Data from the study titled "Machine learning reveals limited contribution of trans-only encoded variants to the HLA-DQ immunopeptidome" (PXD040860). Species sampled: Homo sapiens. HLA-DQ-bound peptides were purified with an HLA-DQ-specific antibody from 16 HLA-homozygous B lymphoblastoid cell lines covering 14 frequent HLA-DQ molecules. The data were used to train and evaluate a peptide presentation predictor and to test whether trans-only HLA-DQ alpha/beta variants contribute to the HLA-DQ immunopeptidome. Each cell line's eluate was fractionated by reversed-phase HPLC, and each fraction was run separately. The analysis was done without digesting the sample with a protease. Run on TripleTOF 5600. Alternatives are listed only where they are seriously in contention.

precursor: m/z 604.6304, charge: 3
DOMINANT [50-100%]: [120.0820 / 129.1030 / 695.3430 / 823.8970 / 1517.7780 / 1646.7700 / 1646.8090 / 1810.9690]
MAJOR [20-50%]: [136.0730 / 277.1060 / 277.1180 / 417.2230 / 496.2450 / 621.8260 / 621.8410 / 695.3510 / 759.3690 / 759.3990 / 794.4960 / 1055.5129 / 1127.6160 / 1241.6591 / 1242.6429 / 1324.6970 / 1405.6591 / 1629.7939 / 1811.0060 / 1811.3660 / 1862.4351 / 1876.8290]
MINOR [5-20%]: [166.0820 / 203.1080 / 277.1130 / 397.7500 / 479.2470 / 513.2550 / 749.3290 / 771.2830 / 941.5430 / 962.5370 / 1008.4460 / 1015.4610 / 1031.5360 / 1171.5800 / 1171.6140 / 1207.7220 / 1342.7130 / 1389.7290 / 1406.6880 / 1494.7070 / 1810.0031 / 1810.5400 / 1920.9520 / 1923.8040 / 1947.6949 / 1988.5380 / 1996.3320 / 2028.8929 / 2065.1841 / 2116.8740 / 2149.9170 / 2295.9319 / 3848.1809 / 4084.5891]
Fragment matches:
  794.4960 b7
  397.7500 b7²⁺
  941.5430 b8
  1127.6160 b10
  1242.6429 b11
  621.8260 b11²⁺
  695.3430 b12²⁺
  759.3690 b13²⁺
  1646.7700 b14
  823.8970 b14²⁺
  277.1180 y2-H2O
  749.3290 y12-H2O²⁺
  120.0820 imm. F
Best candidate: APKKQIQFADDM(ox)QEF - high, 99%
Modifications: oxidation on M12
Elemental formula: C80H122N20O26S
Share of listed intensity explained: 29%
Cleavages seen: 7 of 14
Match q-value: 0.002
Order not shown by the fragments: A1-Q7, A9-D10